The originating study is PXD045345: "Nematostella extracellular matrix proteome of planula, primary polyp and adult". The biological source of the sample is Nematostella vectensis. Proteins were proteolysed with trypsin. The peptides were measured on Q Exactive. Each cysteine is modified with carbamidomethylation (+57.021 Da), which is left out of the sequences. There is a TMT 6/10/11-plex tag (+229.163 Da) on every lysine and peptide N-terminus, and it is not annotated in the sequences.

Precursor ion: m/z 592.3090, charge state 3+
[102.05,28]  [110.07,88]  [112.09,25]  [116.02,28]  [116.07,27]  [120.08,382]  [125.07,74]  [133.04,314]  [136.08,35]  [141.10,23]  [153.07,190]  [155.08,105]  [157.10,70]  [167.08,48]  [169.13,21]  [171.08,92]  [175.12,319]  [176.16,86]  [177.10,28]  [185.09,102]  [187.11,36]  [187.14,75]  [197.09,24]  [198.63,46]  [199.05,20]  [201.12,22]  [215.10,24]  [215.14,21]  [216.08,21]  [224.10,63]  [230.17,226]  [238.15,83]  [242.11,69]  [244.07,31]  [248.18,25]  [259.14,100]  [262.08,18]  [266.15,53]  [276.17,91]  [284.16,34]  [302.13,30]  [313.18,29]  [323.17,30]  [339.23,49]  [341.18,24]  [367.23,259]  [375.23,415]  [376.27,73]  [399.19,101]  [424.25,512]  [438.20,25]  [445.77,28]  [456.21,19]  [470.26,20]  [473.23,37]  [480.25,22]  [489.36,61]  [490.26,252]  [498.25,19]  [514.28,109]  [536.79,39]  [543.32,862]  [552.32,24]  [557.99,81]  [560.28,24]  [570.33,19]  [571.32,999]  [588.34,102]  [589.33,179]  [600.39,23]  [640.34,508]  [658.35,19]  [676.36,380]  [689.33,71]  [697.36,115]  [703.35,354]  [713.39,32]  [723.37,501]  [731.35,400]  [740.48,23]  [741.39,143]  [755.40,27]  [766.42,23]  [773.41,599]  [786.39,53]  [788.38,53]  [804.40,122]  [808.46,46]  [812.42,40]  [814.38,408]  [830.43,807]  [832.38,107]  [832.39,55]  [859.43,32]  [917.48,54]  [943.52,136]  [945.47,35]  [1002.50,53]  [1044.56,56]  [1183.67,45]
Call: HGFCTLGPSVDVTR (very high, 99%)
Mods: only the fixed ones; Monoisotopic mass: 1773.9035 Da; Precursor mass error: +0.9 ppm; Cleavages seen: 13 of 13; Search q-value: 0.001; From protein: Uncharacterized protein (NEMVEDRAFT_v1g237598, A7SYK6); Organism: Nematostella vectensis
Ions assigned: 110.07 [H immonium], 112.09 [R-NH3 immonium], 120.08 [F immonium], 133.04 [C(cam) immonium], 155.08 [int. GP], 157.10 [int. PS-CO], 167.08 [int. PS-H2O], 175.12 [y1], 185.09 [int. PS], 187.11 [int. SV], 187.14 [int. TL-CO], 201.12 [int. VT], 215.10 [int. VD], 215.14 [int. TL], 224.10 [int. GPS-H2O], 230.17 [tag ion], 242.11 [int. GPS], 244.07 [int. CT-H2O], 259.14 [y2-NH3], 262.08 [int. CT], 266.15 [int. PSV-H2O], 276.17 [y2], 284.16 [int. PSV], 302.13 [int. SVD], 339.23 [a1], 341.18 [int. GPSV], 367.23 [b1], 375.23 [y3], 399.19 [int. PSVD], 424.25 [b2], 473.23 [y4-NH3], 490.26 [y4], 498.25 [int. PSVDV], 543.32 [a3], 571.32 [b3], 589.33 [y5], 658.35 [y6-H2O], 676.36 [y6], 703.35 [a4], 731.35 [b4], 755.40 [y7-H2O], 773.41 [y7], 804.40 [a5], 812.42 [y8-H2O], 814.38 [b5-H2O], 830.43 [y8], 832.39 [b5], 917.48 [a6], 943.52 [y9], 945.47 [b6], 1002.50 [b7], 1044.56 [y10]